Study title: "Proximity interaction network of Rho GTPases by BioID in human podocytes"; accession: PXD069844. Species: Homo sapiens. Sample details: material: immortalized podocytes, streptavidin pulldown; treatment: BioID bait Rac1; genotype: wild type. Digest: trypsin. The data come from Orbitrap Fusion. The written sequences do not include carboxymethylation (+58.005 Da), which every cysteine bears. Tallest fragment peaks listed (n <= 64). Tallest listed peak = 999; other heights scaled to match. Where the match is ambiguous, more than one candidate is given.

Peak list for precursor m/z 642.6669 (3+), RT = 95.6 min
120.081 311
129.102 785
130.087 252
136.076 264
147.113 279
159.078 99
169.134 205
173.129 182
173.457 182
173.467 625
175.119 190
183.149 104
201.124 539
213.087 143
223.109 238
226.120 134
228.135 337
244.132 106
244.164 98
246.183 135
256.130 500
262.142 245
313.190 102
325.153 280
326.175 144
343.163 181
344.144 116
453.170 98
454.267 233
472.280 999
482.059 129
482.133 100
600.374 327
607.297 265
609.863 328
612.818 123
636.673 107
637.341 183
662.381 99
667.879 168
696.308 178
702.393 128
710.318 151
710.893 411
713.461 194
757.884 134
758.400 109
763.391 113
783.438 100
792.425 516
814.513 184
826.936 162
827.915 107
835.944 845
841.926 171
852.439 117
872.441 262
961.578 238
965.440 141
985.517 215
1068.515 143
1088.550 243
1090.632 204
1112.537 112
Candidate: [+27.9949]-NISYSDKEFTIKPLDK
Estimated confidence: 85%
Modifications: formylation on the N-terminus
Matched intensity: 61%
Fragment ions:
120.081 311 imm. F
129.102 785 y1-H2O
130.087 252 y1-NH3
136.076 264 imm. Y
147.113 279 y1
159.078 99 unassigned
169.134 205 unassigned
173.129 182 internal IS-CO
173.457 182 unassigned
173.467 625 unassigned
175.119 190 unassigned
183.149 104 unassigned
201.124 539 internal IS
213.087 143 unassigned
223.109 238 unassigned
226.120 134 unassigned
228.135 337 a2
244.132 106 y2-H2O
244.164 98 unassigned
246.183 135 unassigned
256.130 500 b2
262.142 245 y2
313.190 102 unassigned
325.153 280 b3-H2O
326.175 144 internal PLD
343.163 181 b3
344.144 116 unassigned
453.170 98 unassigned
454.267 233 y4-H2O
472.280 999 y4
482.059 129 unassigned
482.133 100 unassigned
600.374 327 y5
607.297 265 unassigned
609.863 328 y10^2
612.818 123 unassigned
636.673 107 p-H2O^3
637.341 183 unassigned
662.381 99 unassigned
667.879 168 unassigned
696.308 178 unassigned
702.393 128 unassigned
710.318 151 unassigned
710.893 411 y12^2
713.461 194 y6
757.884 134 unassigned
758.400 109 unassigned
763.391 113 unassigned
783.438 100 unassigned
792.425 516 y13^2
814.513 184 y7
826.936 162 y14-H2O^2
827.915 107 unassigned
835.944 845 y14^2
841.926 171 unassigned
852.439 117 unassigned
872.441 262 unassigned
961.578 238 y8
965.440 141 b8
985.517 215 unassigned
1068.515 143 unassigned
1088.550 243 unassigned
1090.632 204 y9
1112.537 112 unassigned